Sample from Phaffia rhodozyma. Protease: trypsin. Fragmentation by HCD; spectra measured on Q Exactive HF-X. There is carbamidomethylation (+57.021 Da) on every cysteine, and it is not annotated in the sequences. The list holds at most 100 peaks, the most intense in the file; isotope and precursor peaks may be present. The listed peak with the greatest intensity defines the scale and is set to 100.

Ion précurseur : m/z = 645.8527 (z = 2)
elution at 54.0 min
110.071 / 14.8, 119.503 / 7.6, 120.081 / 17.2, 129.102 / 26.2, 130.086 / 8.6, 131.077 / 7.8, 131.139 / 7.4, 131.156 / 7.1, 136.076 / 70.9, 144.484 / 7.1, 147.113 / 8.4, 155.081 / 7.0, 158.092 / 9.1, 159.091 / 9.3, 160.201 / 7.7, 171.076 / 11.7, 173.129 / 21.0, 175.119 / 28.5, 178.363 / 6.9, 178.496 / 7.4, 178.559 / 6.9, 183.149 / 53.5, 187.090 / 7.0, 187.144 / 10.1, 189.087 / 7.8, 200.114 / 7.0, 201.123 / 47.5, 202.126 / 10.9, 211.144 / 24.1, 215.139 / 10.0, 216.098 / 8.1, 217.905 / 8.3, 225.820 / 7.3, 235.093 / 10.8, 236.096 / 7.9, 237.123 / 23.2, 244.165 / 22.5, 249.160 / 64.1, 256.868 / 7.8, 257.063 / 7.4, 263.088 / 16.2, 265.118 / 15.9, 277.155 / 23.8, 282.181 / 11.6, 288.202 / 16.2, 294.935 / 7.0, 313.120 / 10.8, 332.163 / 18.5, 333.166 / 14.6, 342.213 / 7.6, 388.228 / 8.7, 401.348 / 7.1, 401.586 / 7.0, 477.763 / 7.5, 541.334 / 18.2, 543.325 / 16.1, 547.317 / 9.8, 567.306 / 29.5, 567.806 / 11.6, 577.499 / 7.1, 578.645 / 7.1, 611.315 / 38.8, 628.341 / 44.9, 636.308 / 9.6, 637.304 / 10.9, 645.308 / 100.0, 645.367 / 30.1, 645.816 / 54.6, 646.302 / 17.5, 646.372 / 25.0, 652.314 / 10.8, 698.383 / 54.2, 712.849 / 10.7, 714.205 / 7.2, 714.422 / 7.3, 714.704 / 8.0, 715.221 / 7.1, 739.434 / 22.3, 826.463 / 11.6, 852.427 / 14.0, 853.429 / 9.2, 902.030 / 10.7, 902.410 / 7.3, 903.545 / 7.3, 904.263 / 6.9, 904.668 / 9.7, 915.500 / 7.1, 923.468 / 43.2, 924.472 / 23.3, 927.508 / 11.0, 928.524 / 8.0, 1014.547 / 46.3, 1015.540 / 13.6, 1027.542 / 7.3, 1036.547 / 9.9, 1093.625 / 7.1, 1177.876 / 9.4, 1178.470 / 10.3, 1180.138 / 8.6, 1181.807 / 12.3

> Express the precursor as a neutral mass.
1289.691 Da, the result of (m/z minus 1.00728) times 2.

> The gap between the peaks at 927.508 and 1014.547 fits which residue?
Spacing 87.039 -> serine (S), residue mass 87.032.

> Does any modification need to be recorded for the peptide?
No modification to report.

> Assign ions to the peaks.
y1 = 147.113; y2 = 244.165; y5 = 541.334; y7 = 739.434; y8 = 826.463; y9 = 927.508; y10 = 1014.547; b2 = 277.155; y1-H2O = 129.102; y1-NH3 = 130.086; a2 = 249.160; imm Y = 136.076

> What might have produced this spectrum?
YLSTSPTPSLPK
Probability correct: 99%

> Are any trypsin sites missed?
Zero.

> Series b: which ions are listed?
b2.